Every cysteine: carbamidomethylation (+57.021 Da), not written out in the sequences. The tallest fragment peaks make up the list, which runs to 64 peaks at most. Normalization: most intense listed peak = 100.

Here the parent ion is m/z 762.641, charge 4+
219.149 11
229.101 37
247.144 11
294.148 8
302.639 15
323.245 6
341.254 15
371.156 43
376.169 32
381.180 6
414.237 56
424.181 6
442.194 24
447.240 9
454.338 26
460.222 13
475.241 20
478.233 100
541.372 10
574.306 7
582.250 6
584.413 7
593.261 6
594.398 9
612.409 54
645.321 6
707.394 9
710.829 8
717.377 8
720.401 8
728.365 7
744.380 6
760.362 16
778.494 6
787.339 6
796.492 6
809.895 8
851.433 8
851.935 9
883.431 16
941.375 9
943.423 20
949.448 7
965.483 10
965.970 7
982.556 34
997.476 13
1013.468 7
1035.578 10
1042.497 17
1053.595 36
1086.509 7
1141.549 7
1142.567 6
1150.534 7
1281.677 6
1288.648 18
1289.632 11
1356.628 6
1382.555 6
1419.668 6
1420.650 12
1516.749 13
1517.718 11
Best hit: KVIISAPSADAPMFVVGVNHEKYDPSM[Oxidation]K isolated at M+1 (prob. 99%)
Mods: oxidation on M27
Molecular formula: C136H216N34O41S2
Matched intensity: 72%
Backbone bonds with an ion: 16 of 27
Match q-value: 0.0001
Protein's organism: Echinococcus multilocularis
Precursor neutral mass: 3046.535 Da (M+1 peak)
Residues whose order the peaks leave open: K1-I3, P7-S8, A9-D10, P12-M13, G17-H20, E21-Y23, M27-K28
Identified fragments: 478.23 y4, 414.24 y4-CH4SO, 612.41 b6, 371.16 PSAD internal, 229.10 PM internal, 1053.60 b11, 982.56 b10, 376.17 PMF internal, 454.34 b4, 442.19 PSADA internal, 760.36 y13++, 883.43 y15++, 341.25 b3, 997.48 y17++, 460.22 y4-H2O, 1420.65 y12, 219.15 FV-CO internal, 247.14 FV internal, 965.48 y17-CH4SO++, 541.37 b5, 1035.58 b11-H2O, 851.94 y15-CH4SO++ iso1, 594.40 b6-H2O, 294.15 y2, 809.90 y14++, 851.43 y15-CH4SO++, 710.83 y12++, 728.37 y13-CH4SO++, 1013.47 y8, 584.41 a6, 574.31 PMFVV internal, 796.49 b8, 1281.68 b13, 593.26 y5, 323.25 b3-H2O, 381.18 y3

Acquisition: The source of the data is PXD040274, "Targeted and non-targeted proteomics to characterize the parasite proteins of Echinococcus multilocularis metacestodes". This sample is of Echinococcus multilocularis origin. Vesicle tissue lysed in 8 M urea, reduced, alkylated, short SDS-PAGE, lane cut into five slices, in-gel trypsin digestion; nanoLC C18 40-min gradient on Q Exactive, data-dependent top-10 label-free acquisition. Cleaved with trypsin. Ion dissociation was performed by HCD.